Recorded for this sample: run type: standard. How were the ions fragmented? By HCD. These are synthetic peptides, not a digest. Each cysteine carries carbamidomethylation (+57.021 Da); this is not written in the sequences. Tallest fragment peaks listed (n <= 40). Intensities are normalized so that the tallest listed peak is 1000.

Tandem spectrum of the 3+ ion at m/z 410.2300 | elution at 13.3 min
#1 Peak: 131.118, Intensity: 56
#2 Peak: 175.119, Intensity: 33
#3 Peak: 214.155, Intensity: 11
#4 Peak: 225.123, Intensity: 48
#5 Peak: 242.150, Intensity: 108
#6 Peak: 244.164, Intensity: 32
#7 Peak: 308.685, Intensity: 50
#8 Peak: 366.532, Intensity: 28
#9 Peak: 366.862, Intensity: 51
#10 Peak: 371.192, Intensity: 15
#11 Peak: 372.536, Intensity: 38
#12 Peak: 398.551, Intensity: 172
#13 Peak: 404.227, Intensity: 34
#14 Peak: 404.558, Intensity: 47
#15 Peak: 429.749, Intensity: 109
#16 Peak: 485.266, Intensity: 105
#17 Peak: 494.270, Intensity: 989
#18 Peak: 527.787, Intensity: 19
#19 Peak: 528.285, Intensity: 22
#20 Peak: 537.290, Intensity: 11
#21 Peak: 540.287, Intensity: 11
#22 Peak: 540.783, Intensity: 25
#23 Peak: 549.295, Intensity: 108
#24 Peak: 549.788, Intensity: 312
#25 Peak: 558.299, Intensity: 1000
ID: IQELEERRR
Certainty: secure
Mods: none | Chemical formula: C50H89N19O17 | Calculated mass: 1227.6684 Da | Bonds covered: 6 of 8 | Observed mass: 1227.668 Da
Annotated peaks: 175.119: y1; 244.164: y3(2+); 308.685: y4(2+); 429.749: y6(2+); 494.270: y7(2+); 558.299: y8(2+); 372.536: y8(3+); 242.150: b2; 371.192: b3; 527.787: b8(2+); 485.266: y7-H2O(2+); 549.295: y8-H2O(2+); 549.788: y8-NH3(2+); 225.123: b2-NH3; 214.155: a2; 404.227: p-H2O(3+); 404.558: p-NH3(3+); 528.285: b8(2+) 13C